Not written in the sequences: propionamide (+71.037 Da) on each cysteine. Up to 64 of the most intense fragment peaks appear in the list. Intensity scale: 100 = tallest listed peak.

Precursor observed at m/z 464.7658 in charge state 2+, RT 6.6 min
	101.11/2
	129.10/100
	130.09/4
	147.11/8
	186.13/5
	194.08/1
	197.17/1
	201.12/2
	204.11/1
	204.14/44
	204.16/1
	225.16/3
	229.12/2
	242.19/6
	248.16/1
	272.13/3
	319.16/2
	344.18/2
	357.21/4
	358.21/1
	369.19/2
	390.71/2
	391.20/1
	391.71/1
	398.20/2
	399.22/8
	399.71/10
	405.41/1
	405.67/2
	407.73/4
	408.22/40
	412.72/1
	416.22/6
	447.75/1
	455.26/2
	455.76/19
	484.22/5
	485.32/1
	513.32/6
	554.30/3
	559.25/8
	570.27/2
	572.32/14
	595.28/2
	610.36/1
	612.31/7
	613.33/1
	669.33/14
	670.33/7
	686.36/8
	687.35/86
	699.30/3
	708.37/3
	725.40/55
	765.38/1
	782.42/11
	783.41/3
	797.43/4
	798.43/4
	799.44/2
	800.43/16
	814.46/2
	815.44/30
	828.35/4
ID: LKDRPN(+0.98)GK
Estimated confidence: 0.99
Mods: deamidation on N6
Elemental formula: C39H69N13O13
Error: +3.5 ppm
Cleavages seen: 7 of 7
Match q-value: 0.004
Residues whose order the peaks leave open: none
Marked peaks: 101.11 -> imm K, 129.10 -> y1-H2O, 130.09 -> y1-NH3, 147.11 -> y1, 186.13 -> y2-H2O, 204.14 -> y2, 225.16 -> b2-NH3, 242.19 -> b2, 248.16 -> b4-H2O++, 319.16 -> y3, 344.18 -> y6++, 357.21 -> b3, 398.20 -> y4-H2O, 399.22 -> y7-H2O++, 399.71 -> y7-NH3++, 408.22 -> y7++, 416.22 -> y4, 455.76 -> prec-H2O++, 484.22 -> int. DRPN(+0.98), 485.32 -> a4, 513.32 -> b4, 572.32 -> y5, 669.33 -> y6-H2O, 687.35 -> y6, 708.37 -> b6-NH3, 725.40 -> b6, 782.42 -> b7, 797.43 -> y7-H2O, 815.44 -> y7

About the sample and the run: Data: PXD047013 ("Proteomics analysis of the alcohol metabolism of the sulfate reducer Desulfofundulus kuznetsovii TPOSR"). Species: Desulfofundulus sp. TPOSR. Experimental condition: strain: TPOSR (DSM 110707); genome: GCF_011393055.1; material: cells; treatment: lactate (20 mM) as electron donor; time: mid-exponential phase. Enzyme: trypsin. Acquisition: HCD on Orbitrap Exploris 480.